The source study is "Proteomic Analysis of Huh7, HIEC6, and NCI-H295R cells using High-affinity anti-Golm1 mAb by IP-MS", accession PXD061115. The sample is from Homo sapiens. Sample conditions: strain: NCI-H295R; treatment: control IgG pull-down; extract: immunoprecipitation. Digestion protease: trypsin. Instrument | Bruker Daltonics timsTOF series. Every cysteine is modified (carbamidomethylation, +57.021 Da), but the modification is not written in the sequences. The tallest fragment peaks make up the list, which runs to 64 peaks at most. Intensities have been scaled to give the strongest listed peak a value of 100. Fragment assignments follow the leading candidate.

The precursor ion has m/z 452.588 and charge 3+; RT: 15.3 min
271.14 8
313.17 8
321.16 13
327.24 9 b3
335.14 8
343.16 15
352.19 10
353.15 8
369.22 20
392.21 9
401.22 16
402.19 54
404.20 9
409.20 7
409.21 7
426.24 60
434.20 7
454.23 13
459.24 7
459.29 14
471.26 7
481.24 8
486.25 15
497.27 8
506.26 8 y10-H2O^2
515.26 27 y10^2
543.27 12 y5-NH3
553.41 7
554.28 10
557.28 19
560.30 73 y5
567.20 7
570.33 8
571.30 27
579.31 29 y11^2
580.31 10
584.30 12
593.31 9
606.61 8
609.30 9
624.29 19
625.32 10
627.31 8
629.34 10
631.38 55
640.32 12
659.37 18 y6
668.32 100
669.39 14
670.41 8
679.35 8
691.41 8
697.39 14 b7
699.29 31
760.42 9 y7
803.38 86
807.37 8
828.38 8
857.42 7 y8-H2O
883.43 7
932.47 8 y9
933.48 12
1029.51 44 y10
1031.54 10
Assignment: VVKPGDTVNDIAK, 0.99
Molecular formula: C59H102N16O20
Calculated monoisotopic mass: 1354.7456 Da
Explained intensity: 23%
Bonds covered: 6 of 12
Protein match: Immunoglobulin G-binding protein A (spa, P38507)
Protein's organism: Staphylococcus aureus
Observed mass: 1354.742 Da
Termini: one end was not made by the enzyme
Order not fixed by the main ion series: G5-D6, N9-K13